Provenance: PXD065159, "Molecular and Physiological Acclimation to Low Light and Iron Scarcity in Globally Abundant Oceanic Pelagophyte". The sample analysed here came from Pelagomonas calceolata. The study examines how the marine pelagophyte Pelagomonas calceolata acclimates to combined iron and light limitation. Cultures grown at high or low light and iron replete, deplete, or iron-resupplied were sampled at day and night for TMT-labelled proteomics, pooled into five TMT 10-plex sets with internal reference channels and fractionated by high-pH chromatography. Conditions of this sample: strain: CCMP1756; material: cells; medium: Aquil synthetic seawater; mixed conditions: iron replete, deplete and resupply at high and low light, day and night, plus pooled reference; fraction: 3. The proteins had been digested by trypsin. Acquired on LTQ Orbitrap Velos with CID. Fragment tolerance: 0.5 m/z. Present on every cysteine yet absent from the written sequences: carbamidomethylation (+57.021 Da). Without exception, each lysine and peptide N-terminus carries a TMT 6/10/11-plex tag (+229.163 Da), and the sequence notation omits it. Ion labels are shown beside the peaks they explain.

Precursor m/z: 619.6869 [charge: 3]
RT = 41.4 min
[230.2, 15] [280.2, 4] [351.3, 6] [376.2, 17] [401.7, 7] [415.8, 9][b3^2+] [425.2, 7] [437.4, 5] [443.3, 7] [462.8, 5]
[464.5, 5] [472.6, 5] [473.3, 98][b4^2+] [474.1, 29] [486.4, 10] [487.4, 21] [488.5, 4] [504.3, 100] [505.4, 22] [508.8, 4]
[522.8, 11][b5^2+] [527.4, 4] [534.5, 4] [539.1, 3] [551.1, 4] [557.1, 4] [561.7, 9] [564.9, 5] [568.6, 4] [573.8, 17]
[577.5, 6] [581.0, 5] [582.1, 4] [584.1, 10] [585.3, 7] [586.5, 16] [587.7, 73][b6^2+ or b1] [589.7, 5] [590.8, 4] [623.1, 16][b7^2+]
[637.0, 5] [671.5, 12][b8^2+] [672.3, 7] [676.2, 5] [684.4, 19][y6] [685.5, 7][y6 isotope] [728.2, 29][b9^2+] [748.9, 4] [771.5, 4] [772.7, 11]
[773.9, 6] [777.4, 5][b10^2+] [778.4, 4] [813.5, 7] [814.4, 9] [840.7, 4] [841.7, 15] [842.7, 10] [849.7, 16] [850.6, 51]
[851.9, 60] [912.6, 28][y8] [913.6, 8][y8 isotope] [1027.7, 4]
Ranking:
* KNEDVEAPLVER - 99%
Chemical formula: C75[13C]8H139N19[15N]2O26; Calculated monoisotopic mass: 1856.0409 Da; Mass error: -1.1 ppm; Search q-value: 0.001; Residues whose order the peaks leave open: K1-E3, E11-R12